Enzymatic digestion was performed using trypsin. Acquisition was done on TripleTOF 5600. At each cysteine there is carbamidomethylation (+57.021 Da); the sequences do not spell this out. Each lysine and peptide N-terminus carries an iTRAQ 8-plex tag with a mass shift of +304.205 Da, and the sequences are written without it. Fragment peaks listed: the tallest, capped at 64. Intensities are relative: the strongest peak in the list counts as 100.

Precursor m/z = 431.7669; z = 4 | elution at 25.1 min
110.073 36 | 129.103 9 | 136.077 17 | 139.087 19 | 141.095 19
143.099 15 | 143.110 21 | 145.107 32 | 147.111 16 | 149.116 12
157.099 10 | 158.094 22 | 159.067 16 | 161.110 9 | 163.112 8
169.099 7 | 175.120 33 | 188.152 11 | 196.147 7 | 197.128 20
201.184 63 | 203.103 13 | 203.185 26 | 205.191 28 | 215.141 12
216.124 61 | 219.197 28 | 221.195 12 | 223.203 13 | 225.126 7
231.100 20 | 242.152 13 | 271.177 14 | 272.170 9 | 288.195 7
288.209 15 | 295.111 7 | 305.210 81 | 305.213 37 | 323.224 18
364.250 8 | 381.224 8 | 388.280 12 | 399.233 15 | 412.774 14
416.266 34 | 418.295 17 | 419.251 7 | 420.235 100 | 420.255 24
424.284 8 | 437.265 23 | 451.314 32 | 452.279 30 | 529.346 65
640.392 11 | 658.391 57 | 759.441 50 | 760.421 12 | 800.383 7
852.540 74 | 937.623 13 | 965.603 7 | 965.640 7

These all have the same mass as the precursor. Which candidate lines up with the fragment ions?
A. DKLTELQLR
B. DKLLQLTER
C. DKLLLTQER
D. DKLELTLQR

The answer is DKLTELQLR, option A. Per candidate, the matched b and y ions number 9 for A, 5 for B, 5 for C and 6 for D.

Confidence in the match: 99%
What each peak is:
175.120  y1
288.209  y2
416.266  y3
529.346  y4
658.391  y5
759.441  y6
420.235  b1
852.540  b2
965.640  b3
158.094  y1-NH3
271.177  y2-NH3
399.233  y3-NH3
640.392  y5-H2O
937.623  a3
305.213  tag ion